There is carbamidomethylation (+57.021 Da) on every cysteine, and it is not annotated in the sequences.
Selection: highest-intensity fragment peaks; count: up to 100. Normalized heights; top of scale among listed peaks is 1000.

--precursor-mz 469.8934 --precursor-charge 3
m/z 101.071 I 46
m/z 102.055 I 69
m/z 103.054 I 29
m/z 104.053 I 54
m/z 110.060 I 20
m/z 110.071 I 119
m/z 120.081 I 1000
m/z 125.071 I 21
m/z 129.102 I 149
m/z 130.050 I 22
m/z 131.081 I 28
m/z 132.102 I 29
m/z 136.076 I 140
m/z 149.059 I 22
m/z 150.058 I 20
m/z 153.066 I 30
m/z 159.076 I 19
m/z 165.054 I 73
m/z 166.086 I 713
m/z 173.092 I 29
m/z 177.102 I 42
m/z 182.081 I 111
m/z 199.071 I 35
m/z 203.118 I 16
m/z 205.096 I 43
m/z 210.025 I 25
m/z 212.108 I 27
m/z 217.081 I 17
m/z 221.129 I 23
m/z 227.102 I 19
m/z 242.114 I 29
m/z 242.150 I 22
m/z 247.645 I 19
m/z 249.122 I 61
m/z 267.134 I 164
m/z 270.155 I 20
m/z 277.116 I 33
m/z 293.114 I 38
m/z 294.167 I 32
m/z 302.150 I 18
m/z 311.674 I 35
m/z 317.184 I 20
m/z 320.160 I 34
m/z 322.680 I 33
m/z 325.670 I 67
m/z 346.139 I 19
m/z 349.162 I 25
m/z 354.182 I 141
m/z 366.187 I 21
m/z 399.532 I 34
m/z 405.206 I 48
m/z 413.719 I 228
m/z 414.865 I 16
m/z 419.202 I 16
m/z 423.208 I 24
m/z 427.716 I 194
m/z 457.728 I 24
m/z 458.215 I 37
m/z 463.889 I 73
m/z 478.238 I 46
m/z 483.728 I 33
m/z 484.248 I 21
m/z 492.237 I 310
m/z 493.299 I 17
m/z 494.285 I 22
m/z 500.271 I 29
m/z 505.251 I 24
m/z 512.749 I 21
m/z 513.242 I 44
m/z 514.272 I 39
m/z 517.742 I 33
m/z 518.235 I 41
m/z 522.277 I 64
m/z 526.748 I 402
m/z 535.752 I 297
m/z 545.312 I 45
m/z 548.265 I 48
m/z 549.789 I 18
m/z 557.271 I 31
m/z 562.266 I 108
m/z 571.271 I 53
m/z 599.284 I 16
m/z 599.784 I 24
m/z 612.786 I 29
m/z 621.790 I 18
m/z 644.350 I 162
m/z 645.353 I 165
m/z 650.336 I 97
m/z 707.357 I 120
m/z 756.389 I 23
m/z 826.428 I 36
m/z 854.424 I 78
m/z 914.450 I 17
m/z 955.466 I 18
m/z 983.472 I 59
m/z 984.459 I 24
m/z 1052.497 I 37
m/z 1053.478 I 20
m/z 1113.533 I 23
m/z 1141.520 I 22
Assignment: HREVQGFESATF
Estimated probability: 0.99
Modified residues: none | Calculated monoisotopic mass: 1406.6579 Da | Precursor mass error: +0.3 ppm | Explained intensity: 67% | Bonds covered: 10 of 11 | Observed mass: 1406.658 Da | Order not fixed by the main ion series: H1-R2
Assignments: {"immonium F": 120.081, "y1": 166.086, "b9-H2O++": 526.748, "b8++": 492.237, "b9++": 535.752, "b7++": 427.716, "y2": 267.134, "b6++": 354.182, "b6": 707.357, "immonium H": 110.071, "b10-H2O++": 562.266, "b5": 650.336, "b7": 854.424, "precursor-H2O+++": 463.889, "immonium E": 102.055, "b5++": 325.670, "b4": 522.277, "y2-H2O": 249.122, "b8": 983.472, "b10++": 571.271, "immonium Q": 101.071, "internal GF": 205.096, "internal GF-CO": 177.102, "b9-H2O": 1052.497, "a7": 826.428, "internal ES-H2O": 199.071, "y3-H2O": 320.160, "internal FE": 277.116, "b8-NH3++": 483.728, "b2": 294.167, "b11-H2O++": 612.786, "internal AT": 173.092, "internal SA-CO": 131.081, "b3++": 212.108, "b4-NH3": 505.251, "b3": 423.208, "a4": 494.285, "b9-NH3": 1053.478, "internal SA": 159.076, "b11++": 621.790, "a8": 955.466, "internal ES": 217.081, "b7-NH3++": 419.202}

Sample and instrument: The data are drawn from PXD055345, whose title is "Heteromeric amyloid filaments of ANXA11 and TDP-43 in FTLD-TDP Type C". The sample originates from Homo sapiens. Recorded for this sample: material: prefrontal cortex, sarkosyl-insoluble filament extract; clinical group: FTLD-TDP type C; extract: sarkosyl-insoluble, chymotrypsin digest; fraction: 1. Protein digestion was performed with chymotrypsin. These are HCD spectra acquired on Q Exactive Plus.